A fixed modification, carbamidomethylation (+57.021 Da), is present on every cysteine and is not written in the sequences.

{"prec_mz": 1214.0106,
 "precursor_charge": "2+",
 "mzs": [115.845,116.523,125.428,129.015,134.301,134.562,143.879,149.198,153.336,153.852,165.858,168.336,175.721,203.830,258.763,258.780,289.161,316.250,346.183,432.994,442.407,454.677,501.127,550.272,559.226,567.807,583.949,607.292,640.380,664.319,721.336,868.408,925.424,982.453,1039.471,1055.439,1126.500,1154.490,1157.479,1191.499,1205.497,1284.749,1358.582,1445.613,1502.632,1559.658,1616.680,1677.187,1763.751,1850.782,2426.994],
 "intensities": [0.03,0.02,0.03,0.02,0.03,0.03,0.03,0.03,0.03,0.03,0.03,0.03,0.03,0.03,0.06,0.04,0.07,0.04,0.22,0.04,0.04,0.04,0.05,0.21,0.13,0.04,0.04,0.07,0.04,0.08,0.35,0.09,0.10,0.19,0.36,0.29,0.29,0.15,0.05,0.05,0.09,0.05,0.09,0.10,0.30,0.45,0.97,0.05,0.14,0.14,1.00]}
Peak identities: 289.161 -> y3+, 346.183 -> y4+, 550.272 -> y6+, 559.226 -> b8-H2O+, 607.292 -> y7+, 664.319 -> y8+, 721.336 -> y9+, 868.408 -> y10+, 925.424 -> y11+, 982.453 -> y12+, 1039.471 -> y13+, 1154.490 -> y14+, 1205.497 -> precursor-NH3++, 1358.582 -> y16+, 1445.613 -> y17+, 1502.632 -> y18+, 1559.658 -> y19+, 1616.680 -> y20+, 1763.751 -> y21+, 1850.782 -> y22+, 2426.994 -> precursor+
Peptide candidates:
#1 GGGFGGGSSFGGGSGFS[Formyl]GGGFGGGGFGGGR, 80%
Neutral mass: 2426.007 Da

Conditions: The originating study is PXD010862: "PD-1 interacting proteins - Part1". Origin (species): Mus musculus. Enzymatic digestion was performed using trypsin. Tandem mass spectra were obtained on Orbitrap Fusion Lumos. Fragment peaks have been charge-reduced to 1+ wherever their charge could be determined.